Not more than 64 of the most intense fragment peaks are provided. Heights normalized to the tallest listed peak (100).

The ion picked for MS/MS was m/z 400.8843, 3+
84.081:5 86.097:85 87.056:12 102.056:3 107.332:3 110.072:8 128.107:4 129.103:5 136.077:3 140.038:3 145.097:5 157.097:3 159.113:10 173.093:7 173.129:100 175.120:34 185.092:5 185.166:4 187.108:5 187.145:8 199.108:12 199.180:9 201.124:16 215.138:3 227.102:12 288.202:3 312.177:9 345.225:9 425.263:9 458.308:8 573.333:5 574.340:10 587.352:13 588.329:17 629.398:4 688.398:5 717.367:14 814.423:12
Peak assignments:
- imm(L/I), 86.097
- imm(E), 102.056
- imm(H), 110.072
- imm(Y), 136.077
- int SP-CO, 157.097
- int VS-CO, 159.113
- a2, 173.129
- y1, 175.120
- int SP, 185.092
- int VS, 187.108
- int PE-CO, 199.108
- b2, 201.124
- int PE, 227.102
- y2, 312.177
- y3, 425.263
- y4, 588.329
- y5, 717.367
- y6, 814.423
Proposed peptides: {"SLVSPEYLHR": "99%"}
Modified residues: none | Error: +1.0 ppm | Intensity explained: 74%

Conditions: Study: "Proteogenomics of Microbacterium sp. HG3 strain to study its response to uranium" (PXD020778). The sample analysed here came from Microbacterium sp. Recorded for this sample: strain: HG3. Protein digestion was performed with trypsin. Instrument used: Q Exactive HF.